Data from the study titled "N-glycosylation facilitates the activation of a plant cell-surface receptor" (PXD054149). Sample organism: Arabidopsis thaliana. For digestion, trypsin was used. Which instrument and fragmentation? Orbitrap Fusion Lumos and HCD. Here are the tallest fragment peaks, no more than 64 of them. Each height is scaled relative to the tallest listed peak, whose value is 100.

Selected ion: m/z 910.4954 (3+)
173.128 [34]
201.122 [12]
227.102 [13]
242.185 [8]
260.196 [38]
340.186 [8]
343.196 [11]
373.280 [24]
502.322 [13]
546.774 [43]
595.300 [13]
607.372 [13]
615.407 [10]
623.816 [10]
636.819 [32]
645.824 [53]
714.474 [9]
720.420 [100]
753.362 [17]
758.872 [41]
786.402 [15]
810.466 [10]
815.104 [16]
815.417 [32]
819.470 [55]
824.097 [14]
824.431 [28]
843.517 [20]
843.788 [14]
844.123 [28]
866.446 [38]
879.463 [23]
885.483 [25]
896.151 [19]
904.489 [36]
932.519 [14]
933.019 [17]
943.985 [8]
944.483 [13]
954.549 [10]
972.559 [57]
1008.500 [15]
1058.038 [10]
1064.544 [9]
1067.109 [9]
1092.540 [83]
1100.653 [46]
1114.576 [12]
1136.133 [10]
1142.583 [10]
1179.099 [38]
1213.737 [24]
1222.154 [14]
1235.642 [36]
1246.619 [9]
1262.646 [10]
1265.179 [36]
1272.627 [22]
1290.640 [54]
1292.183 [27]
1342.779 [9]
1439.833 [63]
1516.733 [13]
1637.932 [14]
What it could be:
1) SISD(cam)HRLPEPTPEIKEEVLEILK, toss-up, 40%
2) SISDH(cam)RLPEPTPEIKEEVLEILK, long shot, 35%
3) another sequence or form, long shot, 25%
Observed mass: 2728.464 Da
Assigned peaks for the first candidate:
173.128 [34] = a(2)
201.122 [12] = b(2)
227.102 [13] = internal PE
242.185 [8] = y(2)-H2O
260.196 [38] = y(2)
340.186 [8] = internal LPE
343.196 [11] = ?
373.280 [24] = y(3)
502.322 [13] = y(4)
546.774 [43] = b(9)(2+)
595.300 [13] = b(10)(2+)
607.372 [13] = y(10)(2+)
615.407 [10] = y(5)
623.816 [10] = ?
636.819 [32] = b(11)-H2O(2+)
645.824 [53] = b(11)(2+)
714.474 [9] = y(6)
720.420 [100] = y(12)(2+)
753.362 [17] = b(6)
758.872 [41] = b(13)(2+)
786.402 [15] = ?
810.466 [10] = y(14)-H2O(2+)
815.104 [16] = ?
815.417 [32] = b(14)(2+)
819.470 [55] = y(14)(2+)
824.097 [14] = ?
824.431 [28] = ?
843.517 [20] = y(7)
843.788 [14] = y(21)(3+)
844.123 [28] = y(21)(3+) iso1
866.446 [38] = b(7)
879.463 [23] = b(15)(2+)
885.483 [25] = ?
896.151 [19] = ?
904.489 [36] = prec-H2O(3+)
932.519 [14] = y(16)(2+)
933.019 [17] = y(16)(2+) iso1
943.985 [8] = b(16)(2+)
944.483 [13] = b(16)(2+) iso1
954.549 [10] = y(8)-H2O
972.559 [57] = y(8)
1008.500 [15] = b(17)(2+)
1058.038 [10] = b(18)(2+)
1064.544 [9] = a(9)
1067.109 [9] = y(18)(2+)
1092.540 [83] = b(9)
1100.653 [46] = y(9)
1114.576 [12] = b(19)(2+)
1136.133 [10] = ?
1142.583 [10] = ?
1179.099 [38] = b(20)(2+)
1213.737 [24] = y(10)
1222.154 [14] = ?
1235.642 [36] = b(21)(2+)
1246.619 [9] = ?
1262.646 [10] = a(11)
1265.179 [36] = y(21)(2+)
1272.627 [22] = b(11)-H2O
1290.640 [54] = b(11)
1292.183 [27] = b(22)(2+)
1342.779 [9] = y(11)
1439.833 [63] = y(12)
1516.733 [13] = b(13)
1637.932 [14] = y(14)